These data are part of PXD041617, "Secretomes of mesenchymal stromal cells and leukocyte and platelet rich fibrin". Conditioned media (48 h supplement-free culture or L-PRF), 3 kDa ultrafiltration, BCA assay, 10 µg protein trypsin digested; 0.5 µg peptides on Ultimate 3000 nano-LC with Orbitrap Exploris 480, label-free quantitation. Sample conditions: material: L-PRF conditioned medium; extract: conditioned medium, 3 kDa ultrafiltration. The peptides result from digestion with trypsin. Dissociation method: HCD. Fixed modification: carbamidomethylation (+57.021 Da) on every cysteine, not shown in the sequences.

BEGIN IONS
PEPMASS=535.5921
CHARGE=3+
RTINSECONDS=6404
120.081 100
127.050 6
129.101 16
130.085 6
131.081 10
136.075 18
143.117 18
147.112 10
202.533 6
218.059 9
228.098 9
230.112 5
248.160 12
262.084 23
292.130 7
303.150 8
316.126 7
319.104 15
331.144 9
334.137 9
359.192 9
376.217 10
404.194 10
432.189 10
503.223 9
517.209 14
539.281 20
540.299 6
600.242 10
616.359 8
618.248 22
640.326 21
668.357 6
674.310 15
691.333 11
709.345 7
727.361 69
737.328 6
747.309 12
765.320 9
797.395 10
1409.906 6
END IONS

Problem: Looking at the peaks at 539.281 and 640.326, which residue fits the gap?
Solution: They sit 101.045 apart, and that matches threonine (T) (residue mass 101.048).

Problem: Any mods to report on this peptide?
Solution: The answer is no.

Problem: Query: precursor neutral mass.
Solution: 1603.754 Da; that is (m/z − 1.00728) times 3.

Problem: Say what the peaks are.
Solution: 120.081 (imm. F), 129.101 (y1-H2O), 130.085 (y1-NH3), 136.075 (imm. Y), 147.112 (y1), 218.059 (int CG), 230.112 (int QT), 248.160 (y2), 262.084 (b2), 292.130 (int YQ), 319.104 (b3), 331.144 (int CGI), 334.137 (int ADF), 359.192 (y3-NH3), 376.217 (y3), 404.194 (a4), 432.189 (b4), 503.223 (b5), 539.281 (y4), 600.242 (b6-H2O), 618.248 (b6), 640.326 (y5), 709.345 (y6-H2O), 727.361 (y6), 737.328 (a7), 747.309 (b7-H2O), 765.320 (b7)

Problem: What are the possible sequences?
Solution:
#1 TCGIADFLSTYQTK (99%)

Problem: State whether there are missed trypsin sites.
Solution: Zero missed sites.

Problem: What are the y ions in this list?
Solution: y1, y2, y3, y4, y5 and y6.